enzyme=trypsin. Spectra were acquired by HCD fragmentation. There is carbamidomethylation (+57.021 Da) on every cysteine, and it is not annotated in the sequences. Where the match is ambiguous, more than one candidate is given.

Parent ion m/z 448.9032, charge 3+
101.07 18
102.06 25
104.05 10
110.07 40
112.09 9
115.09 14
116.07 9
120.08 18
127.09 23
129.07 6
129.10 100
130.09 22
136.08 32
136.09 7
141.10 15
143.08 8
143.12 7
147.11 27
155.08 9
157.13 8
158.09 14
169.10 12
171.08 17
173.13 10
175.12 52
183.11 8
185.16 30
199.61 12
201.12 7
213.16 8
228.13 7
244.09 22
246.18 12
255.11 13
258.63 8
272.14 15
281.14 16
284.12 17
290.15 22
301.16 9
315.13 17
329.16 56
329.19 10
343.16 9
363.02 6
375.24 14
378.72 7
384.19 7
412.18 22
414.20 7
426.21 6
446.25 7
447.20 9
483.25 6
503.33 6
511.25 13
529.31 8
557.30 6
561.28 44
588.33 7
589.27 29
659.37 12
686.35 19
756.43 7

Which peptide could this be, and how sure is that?
DRGPYPADQVVK
Confidence: 99%
Alternative assignments: none close

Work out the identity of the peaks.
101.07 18 Imm-Q
102.06 25 none
104.05 10 none
110.07 40 none
112.09 9 Imm-R-NH3
115.09 14 none
116.07 9 none
120.08 18 none
127.09 23 none
129.07 6 none
129.10 100 y1-H2O
130.09 22 y1-NH3
136.08 32 Imm-Y
136.09 7 none
141.10 15 none
143.08 8 none
143.12 7 none
147.11 27 y1
155.08 9 none
157.13 8 none
158.09 14 none
169.10 12 none
171.08 17 none
173.13 10 y3(2+)
175.12 52 none
183.11 8 none
185.16 30 none
199.61 12 none
201.12 7 none
213.16 8 none
228.13 7 none
244.09 22 none
246.18 12 y2
255.11 13 b2-NH3
258.63 8 none
272.14 15 b2
281.14 16 none
284.12 17 internal-PAD
290.15 22 none
301.16 9 none
315.13 17 internal-ADQ
329.16 56 b3
329.19 10 none
343.16 9 internal-DQV
363.02 6 none
375.24 14 none
378.72 7 y7(2+)
384.19 7 none
412.18 22 internal-PADQ
414.20 7 internal-ADQV
426.21 6 b4
446.25 7 none
447.20 9 none
483.25 6 none
503.33 6 none
511.25 13 internal-PADQV
529.31 8 none
557.30 6 none
561.28 44 a5
588.33 7 y5
589.27 29 b5
659.37 12 y6
686.35 19 none
756.43 7 y7

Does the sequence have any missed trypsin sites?
Missed cleavages: 1; C-terminal to R2.

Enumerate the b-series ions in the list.
b2, b3, b4 and b5.

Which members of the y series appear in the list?
y1, y2, y3, y5, y6 and y7.

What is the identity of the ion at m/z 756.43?
The identity of the m/z 756.43 peak is y7: the last 7 residues (PADQVVK), charge 1+.